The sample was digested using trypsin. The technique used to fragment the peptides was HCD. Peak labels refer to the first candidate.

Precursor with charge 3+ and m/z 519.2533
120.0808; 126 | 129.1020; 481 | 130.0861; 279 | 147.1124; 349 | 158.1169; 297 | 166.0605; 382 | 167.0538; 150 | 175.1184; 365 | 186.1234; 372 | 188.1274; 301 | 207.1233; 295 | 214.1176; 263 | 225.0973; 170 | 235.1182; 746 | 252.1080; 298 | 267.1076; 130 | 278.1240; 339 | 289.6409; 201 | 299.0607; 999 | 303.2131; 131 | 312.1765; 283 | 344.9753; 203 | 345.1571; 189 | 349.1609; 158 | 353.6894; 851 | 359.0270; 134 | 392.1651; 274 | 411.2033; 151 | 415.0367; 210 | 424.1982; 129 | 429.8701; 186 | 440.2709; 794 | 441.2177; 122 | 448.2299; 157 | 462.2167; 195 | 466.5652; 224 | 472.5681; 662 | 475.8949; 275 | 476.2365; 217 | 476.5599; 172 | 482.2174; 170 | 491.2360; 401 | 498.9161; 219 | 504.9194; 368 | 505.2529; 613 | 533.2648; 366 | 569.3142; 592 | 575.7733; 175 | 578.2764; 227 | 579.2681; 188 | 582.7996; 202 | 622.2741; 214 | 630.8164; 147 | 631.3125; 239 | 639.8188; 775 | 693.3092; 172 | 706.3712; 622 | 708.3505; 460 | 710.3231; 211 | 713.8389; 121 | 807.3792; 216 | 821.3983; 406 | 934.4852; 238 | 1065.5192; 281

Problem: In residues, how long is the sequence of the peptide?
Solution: 12 residues.

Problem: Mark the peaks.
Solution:
ion	m/z
y1	147.1124
y2	303.2131
y3	440.2709
y4	569.3142
y5	706.3712
y5++	353.6894
y6	821.3983
y6++	411.2033
y7	934.4852
y8	1065.5192
y8++	533.2648
y9++	582.7996
y10++	639.8188
y11++	708.3505
y11+++	472.5681
b2	278.1240
b3	392.1651
b4	491.2360
b5	622.2741
y1-H2O	129.1020
y1-NH3	130.0861
y10-H2O++	630.8164
y10-NH3++	631.3125
int(NV-CO)	186.1234
int(NV)	214.1176
int(HN)	252.1080
int(HE)	267.1076
int(NVM)	345.1571
int(HNVM)	482.2174

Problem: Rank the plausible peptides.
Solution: (carb)-PHNVMIDHEHRK (near certain)